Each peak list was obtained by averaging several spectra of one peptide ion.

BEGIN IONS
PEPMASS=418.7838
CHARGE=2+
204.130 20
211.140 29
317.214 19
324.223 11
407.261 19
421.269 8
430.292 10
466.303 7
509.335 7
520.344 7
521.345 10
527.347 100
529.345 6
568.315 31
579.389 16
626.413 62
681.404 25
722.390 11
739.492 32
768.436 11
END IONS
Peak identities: y2 at 204.130, y3 at 317.214, y4 at 430.292, y5 at 527.347, y6 at 626.413, y7 at 739.492, b2 at 211.140, b4 at 407.261, b5 at 520.344, internal PIL at 324.223
Likeliest peptide: PLVPILGK [0.99]
Molecular formula: C41H73N9O9 | Calculated mass: 835.5531 Da | Intensity explained: 70% | Protein: 3-deoxy-manno-octulosonate cytidylyltransferase (KDSB, Q9M4G3) | Species: Zea mays | Residues the ladder does not order: G7-K8

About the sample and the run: The analysed material came from Zea mays. Fragmentation was done with CID.